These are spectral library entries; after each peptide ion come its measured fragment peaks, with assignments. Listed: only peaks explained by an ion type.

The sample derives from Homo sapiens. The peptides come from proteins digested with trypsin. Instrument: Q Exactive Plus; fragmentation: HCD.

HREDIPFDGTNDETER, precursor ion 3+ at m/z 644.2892
102.0551	6	imm(E)
110.0714	13	imm(H)
120.0807	5	imm(F)
175.1189	25	y1
217.1331	22	int. PF-CO
245.1275	6	int. PF
269.6215	52	b4^2+
304.1605	4	y2
326.1636	19	b5^2+
360.1549	25	int. PFD
374.6895	33	b6^2+
405.2094	16	y3
505.7372	12	b8^2+
534.2513	26	y4
538.2360	99	b4
634.2912	4	b5-NH3
640.7720	6	y11^2+
649.2778	21	y5
651.3198	100	b5
746.2948	7	y6-NH3
763.3208	28	y6
864.3668	10	y7
903.3716	6	y8-H2O
904.3705	6	y8-NH3
921.3897	41	y8
1010.4661	8	b8
1018.4037	8	y9-H2O
1019.3913	6	y9-NH3
1036.4148	36	y9
1067.4850	4	b9
1165.4795	5	y10-H2O
1166.4574	4	y10-NH3
1183.4825	14	y10
1280.5347	4	y11
Chance of being right: 0.99

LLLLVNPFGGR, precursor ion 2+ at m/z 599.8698
120.0808	34	imm(F)
175.1188	15	y1
185.1645	7	int. LV-CO
199.1802	76	a2
213.1596	6	int. LV
227.1750	100	b2
232.1412	6	y2
326.2425	11	int. LLV
340.2589	40	b3
430.2437	22	y8^2+
516.2570	8	y5-NH3
533.2828	49	y5
630.2979	9	y6-NH3
647.3247	55	y6
746.3923	70	y7
859.4763	52	y8
972.5603	52	y9
Chance of being right: 0.99

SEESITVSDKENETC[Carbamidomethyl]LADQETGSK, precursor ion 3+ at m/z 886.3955
102.0551	7	imm(E)
129.1022	29	y1-H2O
147.1126	10	y1
173.1280	13	int. SI-CO
189.0867	52	a2
199.0709	18	b2-H2O
201.1228	10	int. SI
217.0816	100	b2
234.1447	9	y2
244.0923	18	int. EN
291.1659	21	y3
328.1134	11	b3-H2O
346.1237	30	b3
373.1342	8	int. ENE
392.2134	30	y4
415.1451	44	b4-H2O
433.1559	26	b4
521.2579	12	y5
528.2302	17	b5-H2O
629.2775	7	b6-H2O
631.3033	6	y6-H2O
632.2906	14	y6-NH3
649.3154	28	y6
764.3419	40	y7
835.3779	61	y8
855.3857	10	y15^2+
948.4623	36	y9
956.4114	18	y17^2+
1005.9453	9	y18^2+
1047.9642	9	y19-NH3^2+
1056.4746	25	y19^2+
1108.4900	21	y10
1209.5446	19	y11
1338.5831	7	y12
1452.6182	10	y13
1581.6660	9	y14
Chance of being right: 0.99

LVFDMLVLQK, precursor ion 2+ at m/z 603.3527
101.0711	3	imm(Q)
104.0532	9	imm(M)
120.0809	57	imm(F)
129.1023	18	y1-H2O
130.0865	10	y1-NH3
147.1125	13	y1
185.1646	100	a2
213.1596	30	b2
217.1363	3	int. ML-CO
219.0795	3	int. DM-CO
242.1497	11	int. LQ
245.1311	6	int. ML
247.0748	3	int. DM
257.1605	6	y2-H2O
258.1448	14	y2-NH3
263.1029	9	int. FD
275.1707	11	y2
344.1992	8	int. MLV
360.1585	10	int. DML
362.1696	5	int. VFD
388.2549	25	y3
394.1432	16	int. FDM
459.2270	10	int. DMLV
475.2571	3	b4
487.3235	14	y4
507.2278	12	int. FDML
578.2982	5	a5
600.4053	10	y5
606.2947	14	b5
719.3755	4	b6
731.4473	13	y6
846.4703	13	y7
993.5416	27	y8
Chance of being right: 0.99